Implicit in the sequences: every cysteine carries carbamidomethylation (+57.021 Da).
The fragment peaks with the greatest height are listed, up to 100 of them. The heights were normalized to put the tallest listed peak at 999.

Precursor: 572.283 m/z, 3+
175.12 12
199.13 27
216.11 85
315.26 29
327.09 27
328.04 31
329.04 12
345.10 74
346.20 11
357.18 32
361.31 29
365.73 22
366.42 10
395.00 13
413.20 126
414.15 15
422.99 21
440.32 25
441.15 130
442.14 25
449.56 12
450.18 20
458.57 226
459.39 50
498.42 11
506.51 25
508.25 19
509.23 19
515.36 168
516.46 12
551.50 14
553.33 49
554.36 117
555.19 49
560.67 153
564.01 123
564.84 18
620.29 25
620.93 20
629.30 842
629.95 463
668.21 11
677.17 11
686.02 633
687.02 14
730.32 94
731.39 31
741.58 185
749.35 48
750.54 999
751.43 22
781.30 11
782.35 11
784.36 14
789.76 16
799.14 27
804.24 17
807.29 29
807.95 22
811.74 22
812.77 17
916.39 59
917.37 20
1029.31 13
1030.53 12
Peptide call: TNELLN(+0.98)LWTHMWR
Estimated probability: 0.70
Observed mass: 1713.827 Da
Matched peaks:
  361.31 y2
  629.30 y4
  315.26 y4++
  730.32 y5
  365.73 y5++
  916.39 y6
  458.57 y6++
  515.36 y7++
  686.02 y10++
  750.54 y11++
  807.29 y12++
  216.11 b2
  345.10 b3
  564.01 y8-H2O++
  620.29 y9-H2O++
  741.58 y11-H2O++
  199.13 b2-NH3
  327.09 b3-H2O
  328.04 b3-NH3
  441.15 b4-NH3
  553.33 b5-H2O
  554.36 b5-NH3
  442.14 b4-NH3 M+1
  555.19 b5-NH3 M+1
  731.39 y5 M+1
  917.37 y6 M+1

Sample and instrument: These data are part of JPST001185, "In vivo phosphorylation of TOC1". Source species: Arabidopsis thaliana. Recorded for this sample: material: leaf; extract: anti-Myc immunoprecipitate, SDS-PAGE gel band. Proteins were proteolysed with trypsin. The mass spectrometer used for acquisition was LTQ Orbitrap. Fragment tolerance: 0.5 m/z.